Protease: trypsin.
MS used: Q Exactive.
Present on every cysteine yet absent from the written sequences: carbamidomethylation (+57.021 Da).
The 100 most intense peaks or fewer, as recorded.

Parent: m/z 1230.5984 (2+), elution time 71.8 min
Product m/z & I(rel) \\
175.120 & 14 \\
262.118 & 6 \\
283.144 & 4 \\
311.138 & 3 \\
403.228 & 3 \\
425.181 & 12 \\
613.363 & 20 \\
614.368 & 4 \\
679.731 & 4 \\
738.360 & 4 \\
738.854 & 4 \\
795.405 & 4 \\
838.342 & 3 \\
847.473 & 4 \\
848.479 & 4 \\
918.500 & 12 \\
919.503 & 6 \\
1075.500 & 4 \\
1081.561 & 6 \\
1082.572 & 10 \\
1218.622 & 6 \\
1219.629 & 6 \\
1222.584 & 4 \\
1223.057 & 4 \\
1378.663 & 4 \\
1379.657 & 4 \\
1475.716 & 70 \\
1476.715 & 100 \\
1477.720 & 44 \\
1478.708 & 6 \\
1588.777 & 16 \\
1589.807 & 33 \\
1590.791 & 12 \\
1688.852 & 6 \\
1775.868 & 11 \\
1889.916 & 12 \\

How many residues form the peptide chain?
It has 20 residues.

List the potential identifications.
* YFNFNSVLPCHYASFPIIDR (confidence 99%)

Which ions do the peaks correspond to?
1476.715	y12 M+1
1475.716	y12
1477.720	y12 M+2
613.363	y5
1588.777	y13
175.120	y1
918.500	y8
425.181	b3
262.118	int FN
919.503	y8 M+1
1081.561	y9
1218.622	y10
1219.629	y10 M+1
1379.657	y11 M+1
614.368	y5 M+1
847.473	y7
283.144	a2
1378.663	y11
738.360	y12^2+
848.479	y7 M+1
403.228	y3
311.138	b2

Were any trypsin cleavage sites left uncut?
No, none.

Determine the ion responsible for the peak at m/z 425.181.
The m/z 425.181 peak is b3, meaning the first 3 residues (YFN), charge 1+.

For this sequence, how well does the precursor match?
Calc. m/z 1230.5939, error +3.7 ppm.